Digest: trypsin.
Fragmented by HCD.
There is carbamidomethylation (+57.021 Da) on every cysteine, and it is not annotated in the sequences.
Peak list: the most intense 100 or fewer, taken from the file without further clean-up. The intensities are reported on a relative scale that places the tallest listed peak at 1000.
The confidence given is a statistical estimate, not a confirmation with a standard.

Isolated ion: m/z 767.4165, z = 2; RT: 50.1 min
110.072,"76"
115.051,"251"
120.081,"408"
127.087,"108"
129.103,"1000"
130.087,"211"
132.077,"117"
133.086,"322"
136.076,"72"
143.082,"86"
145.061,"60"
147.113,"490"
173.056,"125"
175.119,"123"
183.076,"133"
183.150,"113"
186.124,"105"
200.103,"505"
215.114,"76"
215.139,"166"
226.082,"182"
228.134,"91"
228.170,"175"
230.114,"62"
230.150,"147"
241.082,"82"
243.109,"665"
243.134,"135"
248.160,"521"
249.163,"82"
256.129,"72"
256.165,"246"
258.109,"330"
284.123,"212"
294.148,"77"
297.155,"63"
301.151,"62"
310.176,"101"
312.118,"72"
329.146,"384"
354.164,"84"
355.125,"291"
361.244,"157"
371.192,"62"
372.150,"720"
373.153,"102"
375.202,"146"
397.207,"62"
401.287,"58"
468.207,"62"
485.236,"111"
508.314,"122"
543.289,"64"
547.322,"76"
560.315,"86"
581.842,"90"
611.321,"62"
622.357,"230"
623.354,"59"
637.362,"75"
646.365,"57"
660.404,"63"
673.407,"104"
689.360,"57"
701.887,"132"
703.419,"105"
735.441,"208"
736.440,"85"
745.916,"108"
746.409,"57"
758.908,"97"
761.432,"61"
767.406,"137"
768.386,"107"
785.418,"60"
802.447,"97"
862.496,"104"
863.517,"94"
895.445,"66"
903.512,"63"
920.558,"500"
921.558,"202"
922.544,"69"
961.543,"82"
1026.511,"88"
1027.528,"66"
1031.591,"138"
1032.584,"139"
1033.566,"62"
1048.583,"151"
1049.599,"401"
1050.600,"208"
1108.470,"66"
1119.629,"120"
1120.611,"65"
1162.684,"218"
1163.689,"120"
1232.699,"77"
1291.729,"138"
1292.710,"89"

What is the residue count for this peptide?
13 residues.

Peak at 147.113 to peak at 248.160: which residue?
The separation is 101.047, consistent with threonine (T) at residue mass 101.048.

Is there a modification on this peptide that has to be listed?
Yes. What should be reported: carbamylation on the N-terminus.

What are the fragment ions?
147.113 y1, 248.160 y2, 361.244 y3, 508.314 y4, 622.357 y5, 735.441 y6, 920.558 y8, 1049.599 y9, 1162.684 y10, 581.842 y10^2, 1291.729 y11, 646.365 y11^2, 115.051 b1, 243.109 b2, 372.150 b3, 485.236 b4, 1026.511 b9, 129.103 y1-H2O, 130.087 y1-NH3, 230.150 y2-H2O, 1031.591 y9-H2O, 637.362 y11-H2O^2, 701.887 y12-NH3^2, 226.082 b2-NH3, 355.125 b3-NH3, 468.207 b4-NH3, 895.445 b8-NH3, 215.114 a2, 758.908 precursor-NH3^2, 186.124 int(GK), 215.139 int(LT), 228.134 int(LN), 230.114 int(QE-CO), 243.134 int(EL), 258.109 int(QE), 371.192 int(QEL), 375.202 int(LNF), 120.081 F immonium, 249.163 y2 isotope, 373.153 b3 isotope, 736.440 y6 isotope, 921.558 y8 isotope, 1050.600 y9 isotope, 1163.689 y10 isotope

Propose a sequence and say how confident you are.
(carb)-AQELEGKLNFLTK (99%)

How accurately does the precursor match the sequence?
Against the calculated m/z of 767.4172, the error is -0.9 ppm.

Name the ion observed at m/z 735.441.
Peak at m/z 735.441, assigned y6: the last 6 residues (LNFLTK), charge 1+.

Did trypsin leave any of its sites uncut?
1 found, after K7.